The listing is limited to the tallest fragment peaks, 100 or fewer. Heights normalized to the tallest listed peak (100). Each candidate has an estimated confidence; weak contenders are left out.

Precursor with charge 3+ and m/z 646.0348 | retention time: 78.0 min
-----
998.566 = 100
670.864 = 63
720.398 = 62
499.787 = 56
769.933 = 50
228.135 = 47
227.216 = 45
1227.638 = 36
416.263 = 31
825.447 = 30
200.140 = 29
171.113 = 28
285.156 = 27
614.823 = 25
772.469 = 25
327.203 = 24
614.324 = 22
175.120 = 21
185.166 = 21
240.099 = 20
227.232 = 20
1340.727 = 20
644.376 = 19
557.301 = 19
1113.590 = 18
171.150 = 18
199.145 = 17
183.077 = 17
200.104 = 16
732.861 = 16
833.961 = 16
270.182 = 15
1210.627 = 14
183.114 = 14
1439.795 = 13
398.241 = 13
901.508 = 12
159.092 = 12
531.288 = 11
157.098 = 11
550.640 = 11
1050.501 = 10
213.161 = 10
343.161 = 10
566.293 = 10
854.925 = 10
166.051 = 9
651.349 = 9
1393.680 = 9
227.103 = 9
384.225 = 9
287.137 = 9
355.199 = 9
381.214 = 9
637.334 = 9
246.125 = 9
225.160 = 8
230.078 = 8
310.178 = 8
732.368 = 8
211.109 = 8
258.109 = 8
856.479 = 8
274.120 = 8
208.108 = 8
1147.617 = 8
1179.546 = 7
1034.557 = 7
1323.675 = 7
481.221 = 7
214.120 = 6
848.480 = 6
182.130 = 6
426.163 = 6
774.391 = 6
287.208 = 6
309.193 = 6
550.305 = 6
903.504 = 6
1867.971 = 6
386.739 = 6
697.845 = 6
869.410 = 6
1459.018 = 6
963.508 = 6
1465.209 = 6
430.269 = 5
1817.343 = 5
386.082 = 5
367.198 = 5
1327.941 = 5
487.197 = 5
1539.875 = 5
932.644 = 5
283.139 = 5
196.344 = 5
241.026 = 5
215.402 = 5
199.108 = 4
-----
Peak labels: y1+ +R (175.120) | y3+ +QI (416.263) | y4+ +D (531.288) | y5+ +L (644.376) | y6+ +K (772.469) | y6++ (386.739) | y7+ +E (901.508) | y8+ +P (998.566) | y8++ (499.787) | y9+ +D (1113.590) | y9++ (557.301) | y10+ +N (1227.638) | y10++ (614.324) | y11+ +I (1340.727) | y11++ (670.864) | y12+ +V (1439.795) | y12++ (720.398) | y13++ +V (769.933) | y14++ +Q (833.961) | b2+ +LG (171.113) | b3+ +V (270.182) | b4+ +Q (398.241) | y14-NH3++ (825.447) | b4-NH3+ (381.214) | int(GV) (157.098) | int(VV-CO) (171.150) | int(VI-CO) (185.166) | int(PE-CO) (199.108) | int(VV) (199.145) | int(VQ-CO) (200.140) | int(VI) (213.161) | int(PE) (227.103) | int(VQ) (228.135) | int(ND) (230.078) | int(GVQ) (285.156) | int(VQV) (327.203) | int(IND) (343.161) | int(PEK) (355.199) | int(GVQV) (384.225) | y10++ isotope (614.823)
Possible identities:
1. LGVQVVINDPEKLDQIR	0.99
Modified residues: none | Elemental formula: C85H146N24O27 | Monoisotopic mass: 1935.0789 Da | Precursor error: +1.9 ppm | Explained intensity: 65% | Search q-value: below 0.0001 | Source protein: T-complex protein 1 subunit alpha (tcp1, Q9W792) | Location: 249-265 | Measured neutral mass: 1935.083 Da

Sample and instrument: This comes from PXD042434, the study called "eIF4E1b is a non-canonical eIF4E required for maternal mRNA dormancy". This one is from Danio rerio. Digested with trypsin. Acquired with HCD fragmentation.